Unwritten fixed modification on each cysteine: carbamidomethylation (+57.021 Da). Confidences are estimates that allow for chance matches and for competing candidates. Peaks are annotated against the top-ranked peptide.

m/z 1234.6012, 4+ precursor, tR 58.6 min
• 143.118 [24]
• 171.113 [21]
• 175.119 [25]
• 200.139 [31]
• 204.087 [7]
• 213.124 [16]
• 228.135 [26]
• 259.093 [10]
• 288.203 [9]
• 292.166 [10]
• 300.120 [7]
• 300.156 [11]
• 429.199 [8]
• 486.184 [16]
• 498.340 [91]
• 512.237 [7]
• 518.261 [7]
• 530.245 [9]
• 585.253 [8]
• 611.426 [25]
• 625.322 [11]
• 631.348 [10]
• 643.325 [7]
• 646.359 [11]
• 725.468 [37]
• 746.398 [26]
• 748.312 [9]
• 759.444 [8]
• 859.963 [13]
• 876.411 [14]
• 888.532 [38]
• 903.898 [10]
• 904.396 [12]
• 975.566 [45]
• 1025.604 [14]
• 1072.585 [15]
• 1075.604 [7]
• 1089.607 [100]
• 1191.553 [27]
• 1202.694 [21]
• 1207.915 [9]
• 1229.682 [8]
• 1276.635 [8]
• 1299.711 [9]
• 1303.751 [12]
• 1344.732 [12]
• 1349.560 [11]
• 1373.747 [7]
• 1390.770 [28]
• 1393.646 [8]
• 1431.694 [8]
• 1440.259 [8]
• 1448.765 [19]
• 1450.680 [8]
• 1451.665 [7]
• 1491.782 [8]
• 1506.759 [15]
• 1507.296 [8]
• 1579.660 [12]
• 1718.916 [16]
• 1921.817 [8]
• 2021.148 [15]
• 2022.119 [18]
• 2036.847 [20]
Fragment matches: no assignments
Putative peptide: no peptide assigned
Neutral mass: 4934.376 Da

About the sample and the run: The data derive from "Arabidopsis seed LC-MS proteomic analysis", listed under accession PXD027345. The sample derives from Arabidopsis thaliana. Sample conditions: strain: Columbia-0; material: germinating seeds; genotype: wild type; extract: total protein, chloroform/methanol precipitation, tryptic digest. Protease: trypsin. Recorded with HCD fragmentation (instrument: Q Exactive HF).